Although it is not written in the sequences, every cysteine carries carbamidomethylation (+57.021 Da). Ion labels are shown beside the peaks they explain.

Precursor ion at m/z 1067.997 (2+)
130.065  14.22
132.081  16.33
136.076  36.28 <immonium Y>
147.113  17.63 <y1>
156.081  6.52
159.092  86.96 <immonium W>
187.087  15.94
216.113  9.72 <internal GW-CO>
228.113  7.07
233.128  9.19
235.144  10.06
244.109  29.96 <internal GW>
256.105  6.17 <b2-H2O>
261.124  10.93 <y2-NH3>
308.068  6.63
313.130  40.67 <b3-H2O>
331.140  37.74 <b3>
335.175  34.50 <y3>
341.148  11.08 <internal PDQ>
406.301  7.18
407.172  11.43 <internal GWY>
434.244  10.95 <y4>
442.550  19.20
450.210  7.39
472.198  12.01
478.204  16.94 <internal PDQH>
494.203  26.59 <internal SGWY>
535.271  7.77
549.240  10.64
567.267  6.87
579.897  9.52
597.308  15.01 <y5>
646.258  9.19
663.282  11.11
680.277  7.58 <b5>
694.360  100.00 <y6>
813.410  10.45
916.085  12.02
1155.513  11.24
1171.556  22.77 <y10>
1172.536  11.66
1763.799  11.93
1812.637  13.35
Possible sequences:
* WSGWYVNAPDQHPYVGMK: highly likely
PTMs: none
Molecular formula: C100H135N25O26S
Calculated monoisotopic mass: 2133.9731 Da
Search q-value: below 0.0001
Precursor neutral mass: 2133.979 Da

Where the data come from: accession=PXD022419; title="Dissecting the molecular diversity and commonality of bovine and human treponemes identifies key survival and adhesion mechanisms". The peptides come from proteins digested with trypsin. Instrument used: Q Exactive.